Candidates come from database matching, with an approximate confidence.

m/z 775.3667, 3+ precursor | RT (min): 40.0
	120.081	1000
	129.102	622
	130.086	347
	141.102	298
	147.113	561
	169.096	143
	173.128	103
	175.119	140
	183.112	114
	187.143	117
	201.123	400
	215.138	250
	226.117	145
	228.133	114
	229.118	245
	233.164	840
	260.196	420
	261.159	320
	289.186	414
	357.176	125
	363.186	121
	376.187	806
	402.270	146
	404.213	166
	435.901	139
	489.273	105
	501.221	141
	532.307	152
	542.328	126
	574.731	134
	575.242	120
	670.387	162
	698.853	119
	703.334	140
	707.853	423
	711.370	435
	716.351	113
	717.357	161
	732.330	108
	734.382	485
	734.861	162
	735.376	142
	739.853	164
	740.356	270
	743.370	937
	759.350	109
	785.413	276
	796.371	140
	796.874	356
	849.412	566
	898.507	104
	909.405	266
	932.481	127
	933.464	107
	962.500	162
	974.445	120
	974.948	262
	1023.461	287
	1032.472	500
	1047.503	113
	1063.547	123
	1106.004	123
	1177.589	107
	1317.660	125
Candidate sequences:
  IFDLQDWTQEDERDKDAAK with an M+1 precursor: 0.80
  IFDLQ[Deamidated]DWTQEDERDKDAAK: 0.10
The extra dalton could be deamidation or an isotope peak.
Assignments (top candidate):
immonium F	120.081
y1-H2O	129.102
y1-NH3	130.086
y1	147.113
y2-NH3	201.123
a2	233.164
b2	261.159
y3	289.186
int DLQ	357.176
b3	376.187
y4	404.213
b4	489.273
y5	532.307
y12^2	703.334
y13^2	796.371
y13^2 isotope	796.874
y15-NH3^2	909.405
y8	932.481
y16^2	974.445
y16^2 isotope	974.948
y17-NH3^2	1023.461
y9	1047.503

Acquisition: Species of origin: Homo sapiens. Proteins were digested with trypsin. Method used for fragmentation: HCD.